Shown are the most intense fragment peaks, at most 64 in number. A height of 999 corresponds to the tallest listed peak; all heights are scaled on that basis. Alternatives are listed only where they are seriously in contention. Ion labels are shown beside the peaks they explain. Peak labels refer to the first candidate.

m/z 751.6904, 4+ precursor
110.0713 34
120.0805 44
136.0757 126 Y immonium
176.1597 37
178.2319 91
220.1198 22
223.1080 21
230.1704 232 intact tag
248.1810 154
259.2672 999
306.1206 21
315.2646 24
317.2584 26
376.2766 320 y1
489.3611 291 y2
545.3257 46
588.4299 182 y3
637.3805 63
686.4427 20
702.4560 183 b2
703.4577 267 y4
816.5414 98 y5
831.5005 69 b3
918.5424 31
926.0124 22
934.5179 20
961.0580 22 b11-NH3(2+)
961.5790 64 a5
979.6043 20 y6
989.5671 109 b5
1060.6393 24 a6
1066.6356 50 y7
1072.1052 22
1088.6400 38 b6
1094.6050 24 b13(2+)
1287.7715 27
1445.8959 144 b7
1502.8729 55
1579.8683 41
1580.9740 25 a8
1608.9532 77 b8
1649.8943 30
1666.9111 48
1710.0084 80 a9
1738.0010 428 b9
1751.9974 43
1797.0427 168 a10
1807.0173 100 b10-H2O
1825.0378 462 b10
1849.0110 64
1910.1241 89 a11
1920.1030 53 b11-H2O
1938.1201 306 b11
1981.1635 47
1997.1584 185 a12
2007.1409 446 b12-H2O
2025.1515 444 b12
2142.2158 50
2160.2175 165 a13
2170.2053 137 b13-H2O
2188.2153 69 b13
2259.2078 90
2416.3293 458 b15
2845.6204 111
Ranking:
1. (+229.16)-K(+229.16)DESAVK(+229.16)YESLSYLDVLK(+229.16) 99%
Chemical formula: C126[13C]16H231N25[15N]4O40; Mass error: -0.9 ppm; Share of listed intensity explained: 72%; Species: Bacillus subtilis; Measured neutral mass: 3002.732 Da; Residues whose order the peaks leave open: K1-D2, S4-A5

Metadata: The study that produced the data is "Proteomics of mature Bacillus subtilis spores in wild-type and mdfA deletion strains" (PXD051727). The analysed material came from Bacillus subtilis PY79. Sample conditions: strain: PY79; material: mature spores; extract: high pH reversed-phase peptide fraction; fraction: 5. Proteins were subjected to digestion with trypsin. Instrument of acquisition: Orbitrap Fusion.